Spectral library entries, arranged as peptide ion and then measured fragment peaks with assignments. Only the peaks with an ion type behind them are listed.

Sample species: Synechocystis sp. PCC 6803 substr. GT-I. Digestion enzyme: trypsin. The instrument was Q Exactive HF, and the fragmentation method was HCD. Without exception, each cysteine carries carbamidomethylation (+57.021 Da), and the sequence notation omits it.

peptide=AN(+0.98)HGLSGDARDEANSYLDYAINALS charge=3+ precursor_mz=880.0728
x: 185.128 int: 0.09 annotation: int AI
x: 186.087 int: 0.11 annotation: int AN
x: 219.134 int: 0.12 annotation: y2
x: 228.134 int: 0.11 annotation: int IN
x: 299.172 int: 0.21 annotation: int AIN
x: 324.130 int: 0.12 annotation: b3
x: 381.152 int: 0.04 annotation: b4
x: 494.236 int: 0.04 annotation: b5
x: 648.288 int: 0.03 annotation: b13²⁺
x: 748.819 int: 0.13 annotation: b15²⁺
x: 753.316 int: 0.11 annotation: b8
x: 821.351 int: 0.05 annotation: b16-H2O²⁺
x: 830.351 int: 0.16 annotation: b16²⁺
x: 830.852 int: 0.19 annotation: b16²⁺+i
x: 886.895 int: 0.19 annotation: b17²⁺
x: 935.403 int: 0.14 annotation: b18-H2O²⁺
x: 944.408 int: 1.00 annotation: b18²⁺
x: 1016.932 int: 0.09 annotation: b19-H2O²⁺
x: 1017.434 int: 0.12 annotation: b19-NH3²⁺
x: 1025.943 int: 0.42 annotation: b19²⁺
x: 1052.450 int: 0.13 annotation: b20-H2O²⁺
x: 1061.460 int: 0.73 annotation: b20²⁺
x: 1118.003 int: 0.13 annotation: b21²⁺
x: 1175.024 int: 0.11 annotation: b22²⁺
x: 1210.538 int: 0.10 annotation: b23²⁺
x: 1211.038 int: 0.18 annotation: b23²⁺+i
x: 1659.701 int: 0.04 annotation: b16
ID confidence: 85%

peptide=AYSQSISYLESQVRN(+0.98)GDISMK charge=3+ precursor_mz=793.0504
x: 173.129 int: 0.04 annotation: int SI-CO
x: 198.088 int: 0.06 annotation: int SQ-H2O
x: 201.123 int: 0.04 annotation: int SI
x: 207.113 int: 0.76 annotation: a2
x: 216.098 int: 0.27 annotation: int SQ
x: 223.108 int: 0.06 annotation: int YS-CO
x: 235.108 int: 0.40 annotation: b2
x: 251.103 int: 0.07 annotation: int YS
x: 278.153 int: 0.11 annotation: y2
x: 285.120 int: 0.12 annotation: int SQS-H2O
x: 288.155 int: 0.04 annotation: int SIS
x: 303.130 int: 0.11 annotation: int SQS
x: 322.140 int: 0.11 annotation: b3
x: 365.185 int: 0.14 annotation: y3
x: 432.188 int: 0.06 annotation: b4-H2O
x: 450.198 int: 0.04 annotation: b4
x: 478.270 int: 0.24 annotation: y4
x: 519.220 int: 0.06 annotation: b5-H2O
x: 537.230 int: 0.06 annotation: b5
x: 618.306 int: 0.10 annotation: y11²⁺
x: 650.318 int: 0.21 annotation: b6
x: 682.827 int: 0.13 annotation: y12²⁺
x: 739.369 int: 0.17 annotation: y13²⁺
x: 765.343 int: 0.09 annotation: y7
x: 820.901 int: 0.33 annotation: y14²⁺
x: 855.411 int: 0.04 annotation: b15-H2O²⁺
x: 855.911 int: 0.06 annotation: b15-H2O²⁺+i
x: 864.417 int: 1.00 annotation: b15²⁺
x: 920.960 int: 0.38 annotation: y16²⁺
x: 955.469 int: 0.07 annotation: y17-H2O²⁺
x: 955.974 int: 0.09 annotation: y17-H2O²⁺+i
x: 964.476 int: 0.68 annotation: y17²⁺
x: 1019.993 int: 0.11 annotation: y18-NH3²⁺
x: 1028.504 int: 0.08 annotation: y18²⁺
x: 1063.015 int: 0.05 annotation: y19-H2O²⁺
x: 1063.512 int: 0.08 annotation: y19-NH3²⁺
x: 1072.021 int: 0.33 annotation: y19²⁺
x: 1072.523 int: 0.47 annotation: y19²⁺+i
x: 1235.605 int: 0.10 annotation: y11
x: 1364.649 int: 0.17 annotation: y12
x: 1477.732 int: 0.08 annotation: y13
x: 1727.826 int: 0.05 annotation: b15
ID confidence: 98%